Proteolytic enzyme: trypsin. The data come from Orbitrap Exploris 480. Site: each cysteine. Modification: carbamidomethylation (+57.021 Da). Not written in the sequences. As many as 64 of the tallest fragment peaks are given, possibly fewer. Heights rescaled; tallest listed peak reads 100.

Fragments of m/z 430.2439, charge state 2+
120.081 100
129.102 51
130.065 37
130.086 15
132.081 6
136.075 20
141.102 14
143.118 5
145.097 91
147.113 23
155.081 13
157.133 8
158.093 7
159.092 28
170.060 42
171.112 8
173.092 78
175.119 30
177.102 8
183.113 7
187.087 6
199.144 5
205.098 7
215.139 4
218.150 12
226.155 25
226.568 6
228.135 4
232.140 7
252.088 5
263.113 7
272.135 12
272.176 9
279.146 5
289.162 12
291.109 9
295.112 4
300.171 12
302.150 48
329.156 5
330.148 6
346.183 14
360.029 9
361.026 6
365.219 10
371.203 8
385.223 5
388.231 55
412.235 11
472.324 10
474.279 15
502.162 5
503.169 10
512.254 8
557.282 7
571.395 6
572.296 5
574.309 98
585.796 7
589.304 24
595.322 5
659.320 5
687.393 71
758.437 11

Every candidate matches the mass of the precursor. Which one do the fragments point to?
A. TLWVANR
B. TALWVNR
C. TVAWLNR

The answer is TALWVNR, option B. b and y ions matched: 4 for A, 7 for B and 3 for C.

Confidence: 99%
Ions assigned: 574.31 (y4), 145.10 (a2), 173.09 (b2), 687.39 (y5), 388.23 (y3), 175.12 (y1), 159.09 (Imm-W), 155.08 (b2-H2O), 289.16 (y2), 272.14 (y2-NH3), 300.17 (int. LW), 758.44 (y6), 272.18 (int. LW-CO), 371.20 (y3-NH3), 557.28 (y4-NH3), 158.09 (y1-NH3), 279.15 (y4-NH3^2+)